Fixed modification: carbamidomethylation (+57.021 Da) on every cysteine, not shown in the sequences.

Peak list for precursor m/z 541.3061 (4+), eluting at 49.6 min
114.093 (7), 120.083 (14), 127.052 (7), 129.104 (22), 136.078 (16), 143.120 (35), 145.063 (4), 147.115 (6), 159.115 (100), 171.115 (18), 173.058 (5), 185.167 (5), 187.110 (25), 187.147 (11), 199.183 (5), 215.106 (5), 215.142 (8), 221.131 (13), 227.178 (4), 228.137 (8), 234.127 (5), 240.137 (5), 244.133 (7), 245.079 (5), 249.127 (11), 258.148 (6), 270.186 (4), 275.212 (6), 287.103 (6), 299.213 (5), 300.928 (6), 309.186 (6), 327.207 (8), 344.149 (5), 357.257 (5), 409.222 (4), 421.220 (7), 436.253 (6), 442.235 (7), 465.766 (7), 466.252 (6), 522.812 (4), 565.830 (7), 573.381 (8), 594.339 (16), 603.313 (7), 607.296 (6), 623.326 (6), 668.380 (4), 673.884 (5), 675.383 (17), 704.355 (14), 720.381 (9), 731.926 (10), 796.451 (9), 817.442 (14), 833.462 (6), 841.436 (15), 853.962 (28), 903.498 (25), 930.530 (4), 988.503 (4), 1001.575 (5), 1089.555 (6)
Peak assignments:
y1 +K: 147.115
y2 +K: 275.212
y5 +NAL: 573.381
y9: 1001.575
y12^2+ +GYK: 675.383
y13^2+ +I: 731.926
y14^2+ +E: 796.451
y15^2+ +D: 853.962
y16^2+ +V: 903.498
b2 +SV: 187.110
b3 +G: 244.133
y1-H2O: 129.104
a2: 159.115
int VGL: 270.186
int VDE: 344.149
imm Y: 136.078
Sequence: SVGLVDEIGYKEDAINALKK
Match probability: 0.99
Lower-ranked matches: none in contention
Formula: C96H160N24O32 | Monoisotopic mass: 2161.1630 Da | Matched intensity: 43% | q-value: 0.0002 | Organism: Carnobacterium maltaromaticum | Neutral mass: 2161.195 Da | Order taken from the database: S1-V2, G9-K11, E12-I15, N16-L18
Likely interfering peptide: GDNFGSLIITHYQR/3 at m/z 540.95, with b2 173.058, b3 287.103, y5 704.355, y6 817.442, y7 930.530

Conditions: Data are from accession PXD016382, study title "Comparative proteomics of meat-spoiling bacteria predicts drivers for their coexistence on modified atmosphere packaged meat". Sample details: material: bacterial cells; medium: meat simulation medium; time: exponential growth phase. Protease: trypsin. For these measurements the instrument was Q Exactive HF-X and fragmentation was done by HCD.